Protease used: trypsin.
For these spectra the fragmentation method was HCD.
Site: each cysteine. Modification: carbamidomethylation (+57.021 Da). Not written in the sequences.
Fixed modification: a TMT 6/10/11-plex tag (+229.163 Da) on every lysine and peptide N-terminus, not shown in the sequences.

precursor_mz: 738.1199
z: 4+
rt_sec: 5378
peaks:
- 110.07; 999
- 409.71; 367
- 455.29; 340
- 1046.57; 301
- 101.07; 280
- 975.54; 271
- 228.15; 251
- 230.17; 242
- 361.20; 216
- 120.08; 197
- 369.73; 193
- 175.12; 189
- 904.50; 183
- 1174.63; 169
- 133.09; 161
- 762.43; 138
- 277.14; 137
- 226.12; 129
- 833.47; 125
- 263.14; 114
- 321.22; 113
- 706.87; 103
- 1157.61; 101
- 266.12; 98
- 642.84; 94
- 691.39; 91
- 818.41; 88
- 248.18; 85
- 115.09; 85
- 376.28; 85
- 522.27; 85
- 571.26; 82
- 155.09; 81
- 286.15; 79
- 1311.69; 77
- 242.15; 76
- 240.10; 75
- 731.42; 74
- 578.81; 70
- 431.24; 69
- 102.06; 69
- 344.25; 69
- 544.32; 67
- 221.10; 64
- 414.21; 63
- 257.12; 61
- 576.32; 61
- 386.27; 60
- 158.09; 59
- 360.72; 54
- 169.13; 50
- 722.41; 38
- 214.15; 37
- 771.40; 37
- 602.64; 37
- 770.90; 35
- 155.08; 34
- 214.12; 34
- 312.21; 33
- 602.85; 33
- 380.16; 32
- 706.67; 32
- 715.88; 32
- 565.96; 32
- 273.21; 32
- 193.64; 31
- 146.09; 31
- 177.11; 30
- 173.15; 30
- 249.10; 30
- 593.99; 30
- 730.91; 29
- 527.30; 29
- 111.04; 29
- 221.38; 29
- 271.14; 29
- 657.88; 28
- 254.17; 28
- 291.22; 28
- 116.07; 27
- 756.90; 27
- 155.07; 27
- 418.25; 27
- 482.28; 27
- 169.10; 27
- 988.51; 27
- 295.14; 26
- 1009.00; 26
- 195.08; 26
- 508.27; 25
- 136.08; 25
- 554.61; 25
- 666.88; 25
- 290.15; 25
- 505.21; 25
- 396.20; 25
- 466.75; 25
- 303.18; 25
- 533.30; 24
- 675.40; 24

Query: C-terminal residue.
R, arginine.

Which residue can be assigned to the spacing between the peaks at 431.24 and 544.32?
gap=113.08; residue=leucine or isoleucine (L/I); residue mass=113.08

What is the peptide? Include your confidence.
RS(ph)PVS(ph)PQLQQQHQAAAAAFLQQR (99%)

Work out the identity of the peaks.
175.12 y_1 | 303.18 y_2 | 431.24 y_3 | 544.32 y_4 | 691.39 y_5 | 762.43 y_6 | 833.47 y_7 | 904.50 y_8 | 975.54 y_9 | 1046.57 y_10 | 1174.63 y_11 | 1311.69 y_12 | 565.96 y_15+++ | 386.27 b_1 | 193.64 b_1++ | 277.14 b_2++ | 571.26 b_7++ | 158.09 y_1-NH3 | 286.15 y_2-NH3 | 414.21 y_3-NH3 | 527.30 y_4-NH3 | 1157.61 y_11-NH3 | 455.29 b_2-H3PO4 | 228.15 b_2-H3PO4++ | 818.41 b_5-H3PO4 | 409.71 b_5-H3PO4++ | 522.27 b_7-H3PO4++ | 578.81 b_8-H3PO4++ | 642.84 b_9-H3PO4++ | 706.87 b_10-H3PO4++ | 770.90 b_11-H3PO4++ | 214.12 AAA internal | 214.15 QL-CO internal | 226.12 PQ internal | 242.15 QL internal | 257.12 QQ internal | 266.12 QH internal | 271.14 QAA internal | 290.15 AAF internal | 101.07 immonium Q | 110.07 immonium H | 120.08 immonium F | 230.17 cleaved tag | 771.40 b_11-H3PO4++ M+1

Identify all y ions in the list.
y1, y2, y3, y4, y5, y6, y7, y8, y9, y10, y11, y12 and y15.

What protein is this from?
Cytoplasmic polyadenylation element-binding protein 2 (Cpeb2, Q812E0), residues 20 to 42.